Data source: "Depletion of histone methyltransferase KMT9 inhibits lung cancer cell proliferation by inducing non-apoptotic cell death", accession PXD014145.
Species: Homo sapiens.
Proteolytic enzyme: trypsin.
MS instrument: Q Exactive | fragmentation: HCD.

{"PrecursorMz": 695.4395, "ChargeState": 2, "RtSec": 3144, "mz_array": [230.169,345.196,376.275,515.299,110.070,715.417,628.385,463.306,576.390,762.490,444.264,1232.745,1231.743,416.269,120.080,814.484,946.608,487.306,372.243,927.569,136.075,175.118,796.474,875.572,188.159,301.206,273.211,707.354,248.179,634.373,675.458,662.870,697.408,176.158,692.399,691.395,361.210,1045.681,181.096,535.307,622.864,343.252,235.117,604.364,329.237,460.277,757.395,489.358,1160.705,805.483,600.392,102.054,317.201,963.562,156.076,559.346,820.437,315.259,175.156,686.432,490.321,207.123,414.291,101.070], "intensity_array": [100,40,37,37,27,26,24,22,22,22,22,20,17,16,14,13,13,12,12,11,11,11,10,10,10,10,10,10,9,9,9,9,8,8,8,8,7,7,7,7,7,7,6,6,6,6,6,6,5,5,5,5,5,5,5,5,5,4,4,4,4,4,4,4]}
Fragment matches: 376.28 y1, 463.31 y2, 576.39 y3, 675.46 y4, 762.49 y5, 875.57 y6, 946.61 y7, 1045.68 y8, 345.20 b1, 444.26 b2, 515.30 b3, 628.39 b4, 715.42 b5, 814.48 b6, 927.57 b7, 697.41 b5-H2O, 796.47 b6-H2O, 317.20 a1, 416.27 a2, 487.31 a3, 600.39 a4, 686.43 parent-H2O++, 230.17 whole tag
Potential peptides:
  [TMT6plex]-DVALSVLSK[TMT6plex], probability 99%
Chemical formula: C57[13C]8H114N12[15N]2O18; Error: -0.0 ppm; Share of listed intensity explained: 59%; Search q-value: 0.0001; Observed mass: 1388.864 Da